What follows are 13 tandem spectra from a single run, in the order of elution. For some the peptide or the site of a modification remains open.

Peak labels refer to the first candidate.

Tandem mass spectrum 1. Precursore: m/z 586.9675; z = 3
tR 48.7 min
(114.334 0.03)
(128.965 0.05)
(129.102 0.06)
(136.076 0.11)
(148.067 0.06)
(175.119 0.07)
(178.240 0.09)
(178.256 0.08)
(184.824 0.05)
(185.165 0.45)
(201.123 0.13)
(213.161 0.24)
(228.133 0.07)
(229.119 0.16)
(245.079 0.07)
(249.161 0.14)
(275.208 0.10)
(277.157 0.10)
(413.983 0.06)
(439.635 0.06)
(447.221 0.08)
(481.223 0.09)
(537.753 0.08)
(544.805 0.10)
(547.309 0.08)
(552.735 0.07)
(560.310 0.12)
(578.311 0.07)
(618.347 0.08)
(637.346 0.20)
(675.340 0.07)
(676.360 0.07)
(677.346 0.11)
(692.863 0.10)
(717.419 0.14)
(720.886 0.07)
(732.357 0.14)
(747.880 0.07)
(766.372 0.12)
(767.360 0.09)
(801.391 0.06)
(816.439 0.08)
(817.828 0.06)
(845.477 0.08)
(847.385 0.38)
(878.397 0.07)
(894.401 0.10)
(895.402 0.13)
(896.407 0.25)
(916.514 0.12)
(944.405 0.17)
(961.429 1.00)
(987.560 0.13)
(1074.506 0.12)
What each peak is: {"y1-18": 129.102, "a2": 201.123, "b2": 229.119, "y2": 275.208, "y10(2+)": 544.805, "y5": 618.347, "y13(2+)": 637.346, "y14-17(2+)": 692.863, "y6": 717.419, "y7": 845.477, "b10-18": 896.407, "y8": 916.514, "y9": 987.560}
First choice: LDEQGGATAAQVEVN(deam)KK (95%)
Bond coverage: 9 of 16 | Protein: Myosin-4 (unc-54, P02566) | Order not shown by the fragments: L1-D2, E3-Q4, G5-A7, E13-N15

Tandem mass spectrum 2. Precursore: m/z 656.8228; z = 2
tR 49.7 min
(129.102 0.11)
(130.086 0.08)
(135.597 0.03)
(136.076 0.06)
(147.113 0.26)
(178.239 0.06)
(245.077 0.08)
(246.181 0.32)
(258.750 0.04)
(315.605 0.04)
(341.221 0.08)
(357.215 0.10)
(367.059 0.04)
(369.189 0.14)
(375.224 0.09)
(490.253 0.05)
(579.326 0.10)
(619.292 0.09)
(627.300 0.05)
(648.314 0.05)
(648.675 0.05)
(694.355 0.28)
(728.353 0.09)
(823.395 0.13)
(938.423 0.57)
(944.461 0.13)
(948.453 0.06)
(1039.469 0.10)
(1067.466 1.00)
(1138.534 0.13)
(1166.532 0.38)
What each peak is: {"y1-18": 129.102, "y1-17": 130.086, "y1": 147.113, "int DE": 245.077, "y2": 246.181, "y3-18": 357.215, "b3": 369.189, "y3": 375.224, "y4": 490.253, "b5": 579.326, "y5": 619.292, "parent-17(2+)": 648.314, "b6": 694.355, "b7": 823.395, "b8": 938.423, "y8": 944.461, "a9": 1039.469, "b9": 1067.466, "a10": 1138.534, "b10": 1166.532}
First choice: (+26)-RGEPLDEDEVK (70%)

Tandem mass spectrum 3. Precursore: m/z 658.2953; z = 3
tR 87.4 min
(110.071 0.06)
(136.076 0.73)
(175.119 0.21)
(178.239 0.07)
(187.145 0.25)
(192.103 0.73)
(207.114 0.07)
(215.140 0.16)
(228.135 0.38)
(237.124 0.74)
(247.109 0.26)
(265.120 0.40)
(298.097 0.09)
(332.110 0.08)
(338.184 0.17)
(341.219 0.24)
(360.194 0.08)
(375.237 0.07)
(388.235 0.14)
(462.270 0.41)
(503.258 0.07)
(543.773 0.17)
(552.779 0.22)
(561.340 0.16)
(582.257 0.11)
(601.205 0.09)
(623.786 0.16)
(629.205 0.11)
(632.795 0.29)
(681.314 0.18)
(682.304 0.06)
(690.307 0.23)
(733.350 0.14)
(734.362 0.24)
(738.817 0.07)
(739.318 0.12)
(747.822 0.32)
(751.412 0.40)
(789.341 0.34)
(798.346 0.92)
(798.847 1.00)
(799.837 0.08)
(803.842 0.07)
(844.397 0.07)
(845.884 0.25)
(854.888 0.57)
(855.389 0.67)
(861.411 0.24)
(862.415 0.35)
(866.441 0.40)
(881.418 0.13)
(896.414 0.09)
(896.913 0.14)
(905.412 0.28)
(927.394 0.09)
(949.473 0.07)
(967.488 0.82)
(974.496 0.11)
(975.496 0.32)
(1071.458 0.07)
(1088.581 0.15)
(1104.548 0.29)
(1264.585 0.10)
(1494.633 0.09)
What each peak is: {"immonium H": 110.071, "immonium Y": 136.076, "y1": 175.119, "int TI-28": 187.145, "int TI": 215.140, "a2": 237.124, "b2-18": 247.109, "b2": 265.120, "int C(cam)H": 298.097, "int TDD": 332.110, "b3-18": 360.194, "y3": 375.237, "y4": 462.270, "y9-18(2+)": 543.773, "y9(2+)": 552.779, "y5": 561.340, "y10-18(2+)": 623.786, "y10(2+)": 632.795, "y11(2+)": 690.307, "y12-18(2+)": 738.817, "y12(2+)": 747.822, "y6": 751.412, "y13-18(2+)": 789.341, "y13(2+)": 798.346, "y13(2+) iso1": 798.847, "b13(2+)": 799.837, "y14-18(2+)": 845.884, "y14(2+)": 854.888, "y14(2+) iso1": 855.389, "y7": 866.441, "y15-18(2+)": 896.414, "y15-18(2+) iso1": 896.913, "y15(2+)": 905.412, "y8-18": 949.473, "y8": 967.488, "y9": 1104.548, "y10": 1264.585, "y12": 1494.633}
First choice: YTITDDC(cam)HTDW(kyn)VSTVR (90%)
Bond coverage: 14 of 15 | Protein: Small ribosomal subunit protein RACK1 (rack-1, Q21215) | Order not shown by the fragments: T14-V15

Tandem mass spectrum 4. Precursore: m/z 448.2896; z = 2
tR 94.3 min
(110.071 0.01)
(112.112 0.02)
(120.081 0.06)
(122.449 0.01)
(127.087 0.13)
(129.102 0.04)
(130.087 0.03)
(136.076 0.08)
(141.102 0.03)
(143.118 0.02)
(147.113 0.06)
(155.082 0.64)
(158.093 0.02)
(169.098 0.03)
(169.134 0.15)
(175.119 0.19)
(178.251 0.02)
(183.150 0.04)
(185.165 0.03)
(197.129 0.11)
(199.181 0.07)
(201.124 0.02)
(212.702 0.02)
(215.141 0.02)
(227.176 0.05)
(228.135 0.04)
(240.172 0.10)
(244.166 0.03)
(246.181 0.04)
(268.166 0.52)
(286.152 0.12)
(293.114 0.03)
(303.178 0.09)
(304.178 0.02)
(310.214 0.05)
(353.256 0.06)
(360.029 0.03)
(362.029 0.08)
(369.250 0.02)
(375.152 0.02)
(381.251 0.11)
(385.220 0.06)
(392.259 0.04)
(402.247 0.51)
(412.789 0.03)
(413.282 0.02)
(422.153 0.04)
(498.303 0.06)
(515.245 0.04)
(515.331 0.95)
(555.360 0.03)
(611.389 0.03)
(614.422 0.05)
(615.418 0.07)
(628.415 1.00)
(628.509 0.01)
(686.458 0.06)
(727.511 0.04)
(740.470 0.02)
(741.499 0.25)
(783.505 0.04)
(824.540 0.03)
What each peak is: {"a2": 127.087, "b2": 155.082, "y1-17": 158.093, "y1": 175.119, "int LL-28": 199.181, "int LL": 227.176, "int VQ": 228.135, "a3": 240.172, "b3": 268.166, "y2-17": 286.152, "y2": 303.178, "a4": 353.256, "b4": 381.251, "y3-17": 385.220, "y3": 402.247, "y4-17": 498.303, "y4": 515.331, "y5-17": 611.389, "y5": 628.415, "y6": 741.499}
First choice: (+26)-AGLLIVQR (80%)

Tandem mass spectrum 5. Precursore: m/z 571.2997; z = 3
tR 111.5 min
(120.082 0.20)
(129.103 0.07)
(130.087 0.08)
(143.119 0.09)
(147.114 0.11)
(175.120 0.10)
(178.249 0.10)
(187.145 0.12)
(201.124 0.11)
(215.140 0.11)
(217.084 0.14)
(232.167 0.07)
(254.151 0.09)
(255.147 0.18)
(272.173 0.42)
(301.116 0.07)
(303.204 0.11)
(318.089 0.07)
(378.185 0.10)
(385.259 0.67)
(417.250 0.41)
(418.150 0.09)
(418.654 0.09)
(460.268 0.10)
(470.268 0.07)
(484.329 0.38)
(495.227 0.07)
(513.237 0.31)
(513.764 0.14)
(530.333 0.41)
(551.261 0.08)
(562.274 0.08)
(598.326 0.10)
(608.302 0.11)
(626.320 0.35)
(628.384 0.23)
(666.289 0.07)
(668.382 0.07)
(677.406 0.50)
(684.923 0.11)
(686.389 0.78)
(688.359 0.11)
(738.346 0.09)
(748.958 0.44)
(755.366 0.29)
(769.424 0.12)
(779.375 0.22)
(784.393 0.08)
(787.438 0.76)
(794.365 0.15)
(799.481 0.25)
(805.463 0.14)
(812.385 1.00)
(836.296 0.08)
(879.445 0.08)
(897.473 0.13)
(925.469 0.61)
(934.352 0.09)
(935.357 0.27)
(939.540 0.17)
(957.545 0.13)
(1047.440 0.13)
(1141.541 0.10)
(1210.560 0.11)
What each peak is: {"y1": 175.120, "int LT-28": 187.145, "int LT": 215.140, "int TD": 217.084, "y2-17": 255.147, "y2": 272.173, "b7(2+)": 378.185, "y3": 385.259, "y9-18(2+)": 470.268, "y4": 484.329, "b5-18": 495.227, "b5": 513.237, "b10(2+)": 513.764, "b11-18(2+)": 562.274, "a6": 598.326, "b6": 626.320, "y6-18": 668.382, "y6": 686.389, "b7": 755.366, "y7-18": 769.424, "a8": 784.393, "y7": 787.438, "b8": 812.385, "a9": 897.473, "b9": 925.469, "y9-18": 939.540, "y9": 957.545, "b11": 1141.541, "b12-18": 1210.560}
First choice: (+26)-KGDGEIEGLTDSVLPR (25%)

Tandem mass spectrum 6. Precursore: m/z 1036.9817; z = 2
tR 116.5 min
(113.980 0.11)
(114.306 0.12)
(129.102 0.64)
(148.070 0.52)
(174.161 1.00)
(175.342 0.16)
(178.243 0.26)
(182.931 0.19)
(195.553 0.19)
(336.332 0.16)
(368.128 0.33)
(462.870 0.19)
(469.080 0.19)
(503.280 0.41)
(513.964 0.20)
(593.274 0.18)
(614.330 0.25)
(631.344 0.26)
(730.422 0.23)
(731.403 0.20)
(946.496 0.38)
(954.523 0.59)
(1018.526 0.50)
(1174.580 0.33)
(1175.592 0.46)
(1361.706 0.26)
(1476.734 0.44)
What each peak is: {"y1-18": 129.102, "b3": 368.128, "y4": 503.280, "y5": 631.344, "y6": 730.422, "y8": 946.496, "y10": 1174.580, "y10 iso1": 1175.592}
First choice: YGM(ox)EVDSVDLTDVQNLEK via the M+2 peak (90%)
Bond coverage: 6 of 17 | Protein: cystathionine gamma-lyase (cth-1, O45391) | Order not shown by the fragments: Y1-M3, E4-V8, D9-L10, T11-D12, N15-K18

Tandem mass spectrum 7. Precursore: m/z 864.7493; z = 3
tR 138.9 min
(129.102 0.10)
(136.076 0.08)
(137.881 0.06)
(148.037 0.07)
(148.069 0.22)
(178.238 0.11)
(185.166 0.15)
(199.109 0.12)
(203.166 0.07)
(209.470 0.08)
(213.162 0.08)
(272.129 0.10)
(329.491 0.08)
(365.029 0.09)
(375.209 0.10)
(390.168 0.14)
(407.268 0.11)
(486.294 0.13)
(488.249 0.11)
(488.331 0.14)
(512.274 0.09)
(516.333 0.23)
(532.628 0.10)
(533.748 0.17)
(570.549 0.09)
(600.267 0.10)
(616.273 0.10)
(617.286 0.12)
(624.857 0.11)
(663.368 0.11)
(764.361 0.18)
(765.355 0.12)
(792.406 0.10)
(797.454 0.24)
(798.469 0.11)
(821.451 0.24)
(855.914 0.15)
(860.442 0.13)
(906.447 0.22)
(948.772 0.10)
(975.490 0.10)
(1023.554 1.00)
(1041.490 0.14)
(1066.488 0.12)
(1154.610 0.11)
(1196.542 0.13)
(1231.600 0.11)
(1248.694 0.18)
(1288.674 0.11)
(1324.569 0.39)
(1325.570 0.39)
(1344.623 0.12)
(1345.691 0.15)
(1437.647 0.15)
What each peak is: {"y1-18": 129.102, "immonium Y": 136.076, "int IM(ox)E": 390.168, "y3": 407.268, "y8(2+)": 512.274, "b4": 516.333, "b8(2+)": 533.748, "b5": 663.368, "int PEYLNF": 764.361, "b6": 792.406, "y6": 797.454, "b7": 906.447, "y8": 1023.554, "b8": 1066.488, "y9": 1154.610, "b10": 1324.569, "b10 iso1": 1325.570, "b11": 1437.647}
First choice: RVFIM(ox)ENC(cam)EELMPEYLNFIK via the M+1 peak (99%)
Bond coverage: 10 of 19 | Protein: Heat shock protein 90 (hsp-90, Q18688) | Order not shown by the fragments: R1-I4, P13-E14, Y15-N17, F18-K20

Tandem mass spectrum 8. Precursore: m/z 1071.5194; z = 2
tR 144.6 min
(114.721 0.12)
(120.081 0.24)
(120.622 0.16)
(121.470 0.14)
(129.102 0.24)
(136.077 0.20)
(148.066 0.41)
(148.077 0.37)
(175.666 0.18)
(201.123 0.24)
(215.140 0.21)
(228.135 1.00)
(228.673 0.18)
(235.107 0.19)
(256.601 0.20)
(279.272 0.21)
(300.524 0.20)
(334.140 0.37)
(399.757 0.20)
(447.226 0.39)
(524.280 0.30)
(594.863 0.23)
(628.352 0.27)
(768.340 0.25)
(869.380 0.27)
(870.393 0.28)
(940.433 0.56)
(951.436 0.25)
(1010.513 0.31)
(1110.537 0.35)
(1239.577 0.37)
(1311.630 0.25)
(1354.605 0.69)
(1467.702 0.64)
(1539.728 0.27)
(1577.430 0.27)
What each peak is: {"immonium F": 120.081, "y1-18": 129.102, "immonium Y": 136.077, "b2": 228.135, "int DFA": 334.140, "int IDFA": 447.226, "y4": 524.280, "y6": 768.340, "y7": 869.380, "y8": 940.433, "y10": 1110.537, "y11": 1239.577, "y12": 1354.605, "y13": 1467.702}
First choice: LNIDFALDEGIATEDDVYK via the M+1 peak (99%)
Bond coverage: 9 of 18 | Protein: N-acyl-aliphatic-L-amino acid amidohydrolase (C06A6.4, Q5WRS4) | Order not shown by the fragments: L1-N2, I3-A6, G10-I11, E14-D15, D16-K19

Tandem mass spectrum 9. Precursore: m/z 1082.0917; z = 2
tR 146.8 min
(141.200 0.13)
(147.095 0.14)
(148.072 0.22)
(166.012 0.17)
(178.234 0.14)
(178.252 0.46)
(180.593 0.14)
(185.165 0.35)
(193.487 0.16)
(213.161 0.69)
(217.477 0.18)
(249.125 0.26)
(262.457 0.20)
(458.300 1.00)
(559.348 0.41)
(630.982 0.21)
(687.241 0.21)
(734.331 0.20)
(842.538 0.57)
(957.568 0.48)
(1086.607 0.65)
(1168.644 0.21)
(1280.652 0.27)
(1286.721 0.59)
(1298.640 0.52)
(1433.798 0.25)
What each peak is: {"a2": 185.165, "b2": 213.161, "int TF": 249.125, "y4": 458.300, "y5": 559.348, "y8": 842.538, "y9": 957.568, "y10": 1086.607, "y11-17": 1168.644, "y12": 1286.721, "y13": 1433.798}
First choice: VILTSDTFTVEN(deam)GLLTPTLK (90%)
Bond coverage: 8 of 19 | Protein: Long-chain-fatty-acid--CoA ligase (acs-5, Q9XWD1) | Order not shown by the fragments: V1-I2, L3-T7, T9-V10, G13-L15, P17-K20

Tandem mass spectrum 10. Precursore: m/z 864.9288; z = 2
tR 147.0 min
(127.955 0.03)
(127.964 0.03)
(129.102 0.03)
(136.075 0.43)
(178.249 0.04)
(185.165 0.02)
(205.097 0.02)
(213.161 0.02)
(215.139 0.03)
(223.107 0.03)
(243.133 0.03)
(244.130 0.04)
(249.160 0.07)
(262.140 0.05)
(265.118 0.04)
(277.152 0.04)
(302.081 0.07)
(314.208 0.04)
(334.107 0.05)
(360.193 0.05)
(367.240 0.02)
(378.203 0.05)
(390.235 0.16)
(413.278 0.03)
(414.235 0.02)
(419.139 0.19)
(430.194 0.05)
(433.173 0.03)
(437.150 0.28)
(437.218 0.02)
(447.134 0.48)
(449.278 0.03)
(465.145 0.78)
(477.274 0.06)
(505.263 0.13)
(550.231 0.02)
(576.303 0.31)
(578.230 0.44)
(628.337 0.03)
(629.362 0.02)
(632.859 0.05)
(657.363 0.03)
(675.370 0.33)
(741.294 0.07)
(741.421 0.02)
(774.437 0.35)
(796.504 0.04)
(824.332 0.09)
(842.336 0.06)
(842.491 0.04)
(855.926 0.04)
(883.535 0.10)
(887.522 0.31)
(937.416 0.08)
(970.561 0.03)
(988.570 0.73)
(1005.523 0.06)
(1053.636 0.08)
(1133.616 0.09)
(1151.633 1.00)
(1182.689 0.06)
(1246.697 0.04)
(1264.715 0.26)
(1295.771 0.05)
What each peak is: {"y1-18": 129.102, "immonium Y": 136.075, "int LV-28": 185.165, "int LV": 213.161, "int TL": 215.139, "y2-18": 244.130, "y2": 262.140, "int YT": 265.118, "b3": 302.081, "int TLV": 314.208, "int LYT-18": 360.193, "int LYT": 378.203, "y3": 390.235, "int TLVV": 413.278, "int VADK": 414.235, "int ADKD": 430.194, "a4": 437.150, "b4-18": 447.134, "b4": 465.145, "int YTLV": 477.274, "y4": 505.263, "a5": 550.231, "y5": 576.303, "b5": 578.230, "y11(2+)": 632.859, "y6-18": 657.363, "y6": 675.370, "b6": 741.294, "y7": 774.437, "b7-18": 824.332, "b7": 842.336, "parent-18(2+)": 855.926, "y8": 887.522, "b8-18": 937.416, "y9-18": 970.561, "y9": 988.570, "y10-18": 1133.616, "y10": 1151.633, "y11-18": 1246.697, "y11": 1264.715}
First choice: C(pyrocam)ASYLYTLVVADKDK (70%)

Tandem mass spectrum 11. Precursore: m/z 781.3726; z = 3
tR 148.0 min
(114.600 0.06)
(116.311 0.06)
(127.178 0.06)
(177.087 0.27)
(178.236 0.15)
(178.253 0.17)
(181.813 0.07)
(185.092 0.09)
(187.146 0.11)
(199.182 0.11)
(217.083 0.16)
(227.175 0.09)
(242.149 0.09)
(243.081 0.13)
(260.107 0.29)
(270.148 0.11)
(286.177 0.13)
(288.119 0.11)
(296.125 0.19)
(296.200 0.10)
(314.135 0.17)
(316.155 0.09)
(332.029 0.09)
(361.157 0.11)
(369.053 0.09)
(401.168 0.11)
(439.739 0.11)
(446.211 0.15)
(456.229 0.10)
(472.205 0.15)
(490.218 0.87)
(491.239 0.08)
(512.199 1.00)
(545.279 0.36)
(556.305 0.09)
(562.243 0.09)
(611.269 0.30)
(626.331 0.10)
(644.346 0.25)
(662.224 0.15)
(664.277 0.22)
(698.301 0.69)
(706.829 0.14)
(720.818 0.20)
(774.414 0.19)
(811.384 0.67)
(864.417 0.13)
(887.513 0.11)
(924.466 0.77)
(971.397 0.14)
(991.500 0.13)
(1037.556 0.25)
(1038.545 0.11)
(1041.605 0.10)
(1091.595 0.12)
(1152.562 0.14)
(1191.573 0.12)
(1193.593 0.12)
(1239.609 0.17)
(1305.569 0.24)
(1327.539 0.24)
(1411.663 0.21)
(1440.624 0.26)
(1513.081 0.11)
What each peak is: {"y2": 177.087, "int PS": 185.092, "int II-28": 199.182, "int TD": 217.083, "int II": 227.175, "b2": 260.107, "int TLA": 286.177, "int TDA": 288.119, "b3": 361.157, "int C(cam)TLA": 446.211, "b4-18": 456.229, "y5": 512.199, "b5": 545.279, "y6": 611.269, "b6-18": 626.331, "b6": 644.346, "y7": 698.301, "y8": 811.384, "y9": 924.466, "y10": 1037.556, "y12": 1239.609, "b13": 1305.569, "y14": 1411.663}
First choice: VC(cam)TLAVTDAGDSDIILSVPSESA and a sodium ion in place of a proton (+21.982 Da), position not fixed by the fragments (90%)
Protein: Large ribosomal subunit protein eL30 (rpl-30, Q9XWS4)

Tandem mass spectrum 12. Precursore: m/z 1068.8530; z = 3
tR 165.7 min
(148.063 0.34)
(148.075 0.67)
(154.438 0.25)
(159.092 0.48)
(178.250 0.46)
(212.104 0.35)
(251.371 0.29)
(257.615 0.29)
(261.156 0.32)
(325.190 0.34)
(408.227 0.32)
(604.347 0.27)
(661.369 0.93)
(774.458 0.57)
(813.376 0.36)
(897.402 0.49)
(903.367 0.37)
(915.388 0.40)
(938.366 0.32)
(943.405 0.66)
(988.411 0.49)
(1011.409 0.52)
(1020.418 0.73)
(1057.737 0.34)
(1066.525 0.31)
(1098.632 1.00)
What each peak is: {"immonium W": 159.092, "y3": 261.156, "int PNI": 325.190, "y4": 408.227, "y6": 604.347, "y7": 661.369, "y8": 774.458, "y11": 1098.632}
First choice: VTGSTGDLFGDGM(ox)AIWYTSEPNILGPVFGGK via the M+2 peak (60%)

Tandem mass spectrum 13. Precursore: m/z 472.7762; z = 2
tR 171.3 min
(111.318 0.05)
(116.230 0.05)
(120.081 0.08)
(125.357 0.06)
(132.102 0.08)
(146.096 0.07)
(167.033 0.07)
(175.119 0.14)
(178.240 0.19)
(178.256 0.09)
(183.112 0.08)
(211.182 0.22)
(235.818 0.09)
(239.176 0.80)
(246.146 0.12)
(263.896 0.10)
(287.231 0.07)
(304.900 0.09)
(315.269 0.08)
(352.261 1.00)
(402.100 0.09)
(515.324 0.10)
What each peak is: {"y1": 132.102, "a2": 211.182, "b2": 239.176, "y2": 246.146, "b3": 352.261, "b4": 515.324}
First choice: (+26)-VLLYPSNI (90%)
Bond coverage: 5 of 7 | Protein: Large ribosomal subunit protein eL33 (rpl-35A, P49180) | Order not shown by the fragments: V1-L2, P5-S6

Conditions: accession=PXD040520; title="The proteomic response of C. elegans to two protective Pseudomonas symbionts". The sample was prepared from Caenorhabditis elegans. Sample details: material: whole body; genotype: wild type; treatment: Escherichia coli OP50 (control); time: 12 h post L4 (young adult); medium: peptone-free medium plates. Cleavage enzyme: trypsin. Fragmentation: HCD; instrument: Orbitrap Fusion Lumos.